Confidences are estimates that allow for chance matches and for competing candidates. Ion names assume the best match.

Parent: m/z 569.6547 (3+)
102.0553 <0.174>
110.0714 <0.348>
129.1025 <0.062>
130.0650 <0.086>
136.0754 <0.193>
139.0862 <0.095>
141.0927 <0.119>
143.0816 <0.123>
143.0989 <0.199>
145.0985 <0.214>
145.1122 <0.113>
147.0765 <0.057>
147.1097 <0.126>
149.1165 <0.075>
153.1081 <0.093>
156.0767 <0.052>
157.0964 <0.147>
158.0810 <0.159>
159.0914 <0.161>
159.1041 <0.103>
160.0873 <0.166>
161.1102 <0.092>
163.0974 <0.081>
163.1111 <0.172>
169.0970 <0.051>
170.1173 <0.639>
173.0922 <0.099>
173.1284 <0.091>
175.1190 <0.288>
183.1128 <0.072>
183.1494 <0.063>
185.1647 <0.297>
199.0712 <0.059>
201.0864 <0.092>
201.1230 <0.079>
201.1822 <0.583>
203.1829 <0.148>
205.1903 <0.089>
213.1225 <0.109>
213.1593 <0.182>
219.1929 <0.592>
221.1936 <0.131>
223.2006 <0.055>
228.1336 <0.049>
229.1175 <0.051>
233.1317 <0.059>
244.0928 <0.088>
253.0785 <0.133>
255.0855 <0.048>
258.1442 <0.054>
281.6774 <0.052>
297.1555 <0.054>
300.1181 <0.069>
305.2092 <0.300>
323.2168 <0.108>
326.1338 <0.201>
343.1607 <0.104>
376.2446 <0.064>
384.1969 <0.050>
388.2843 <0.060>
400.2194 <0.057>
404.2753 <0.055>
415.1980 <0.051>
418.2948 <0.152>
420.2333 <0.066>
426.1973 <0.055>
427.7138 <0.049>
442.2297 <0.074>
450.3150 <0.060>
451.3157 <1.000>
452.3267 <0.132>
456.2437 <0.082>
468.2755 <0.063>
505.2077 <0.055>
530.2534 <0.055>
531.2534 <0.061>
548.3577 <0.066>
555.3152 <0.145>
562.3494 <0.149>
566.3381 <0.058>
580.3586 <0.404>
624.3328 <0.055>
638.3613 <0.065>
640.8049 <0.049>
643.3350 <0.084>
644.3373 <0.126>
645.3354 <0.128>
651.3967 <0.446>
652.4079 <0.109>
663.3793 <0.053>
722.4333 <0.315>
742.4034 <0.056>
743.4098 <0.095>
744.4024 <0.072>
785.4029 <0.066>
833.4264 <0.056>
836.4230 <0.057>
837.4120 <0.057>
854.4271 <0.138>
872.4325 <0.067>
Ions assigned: {"102.06": "immonium E", "185.16": "a2", "213.16": "b2", "281.68": "y2-H2O^2", "305.21": "intact tag", "343.16": "int. VEN", "442.23": "int. VENV", "451.32": "y1", "456.24": "b4", "555.32": "b5", "562.35": "y2-H2O", "580.36": "y2", "651.40": "y3", "722.43": "y4", "785.40": "b7", "854.43": "b8-H2O", "872.43": "b8"}
What it could be:
* IVENVTESIAAEK[+304.2054], probability 0.99
Modified residues: an iTRAQ 8-plex tag on K13
Formula: C67[13C]7H127N18[15N]O26
Calculated monoisotopic mass: 1705.9405 Da
Intensity explained: 30%
Protein's organism: Penaeus vannamei
Precursor neutral mass: 1705.942 Da
Order not fixed by the main ion series: I1-V2, E3-N4, T6-E7

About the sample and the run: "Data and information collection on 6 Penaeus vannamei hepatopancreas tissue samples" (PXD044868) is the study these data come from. Sample: Penaeus vannamei. Recorded for this sample: material: hepatopancreas; treatment: white spot syndrome virus infection; time: 12 h post infection. Protein cleavage by trypsin. MS used: Q Exactive HF.